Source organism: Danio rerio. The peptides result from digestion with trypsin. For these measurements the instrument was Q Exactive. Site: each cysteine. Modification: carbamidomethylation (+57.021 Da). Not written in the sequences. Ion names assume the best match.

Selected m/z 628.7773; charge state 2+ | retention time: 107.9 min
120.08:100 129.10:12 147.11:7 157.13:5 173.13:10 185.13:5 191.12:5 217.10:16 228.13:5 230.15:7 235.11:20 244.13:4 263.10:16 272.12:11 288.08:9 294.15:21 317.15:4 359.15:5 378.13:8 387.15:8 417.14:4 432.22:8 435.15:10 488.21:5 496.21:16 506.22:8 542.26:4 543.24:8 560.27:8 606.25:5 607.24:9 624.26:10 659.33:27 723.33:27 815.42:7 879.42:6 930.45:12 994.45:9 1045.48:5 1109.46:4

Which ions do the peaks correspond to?
m/z 147.11: y1
m/z 294.15: y2
m/z 496.21: y4
m/z 624.26: y5
m/z 723.33: y6
m/z 879.42: y8
m/z 994.45: y9
m/z 263.10: b2
m/z 378.13: b3
m/z 435.15: b4
m/z 129.10: y1-H2O
m/z 230.15: y2-CH4SO
m/z 560.27: y5-CH4SO
m/z 606.25: y5-H2O
m/z 607.24: y5-NH3
m/z 659.33: y6-CH4SO
m/z 815.42: y8-CH4SO
m/z 930.45: y9-CH4SO
m/z 1045.48: y10-CH4SO
m/z 417.14: b4-H2O
m/z 235.11: a2
m/z 228.13: internal-VQ
m/z 272.12: internal-DGV
m/z 288.08: internal-DDG
m/z 387.15: internal-DDGV
m/z 120.08: Imm-F

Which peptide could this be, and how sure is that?
FDDGVVQSDM[Oxidation]K
Confidence: 0.99

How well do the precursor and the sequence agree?
The computed m/z is 628.7768; the error is therefore +0.8 ppm.

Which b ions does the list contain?
b2, b3 and b4.

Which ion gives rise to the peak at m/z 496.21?
The m/z 496.21 peak is y4, meaning the last 4 residues (SDMK), charge 1+.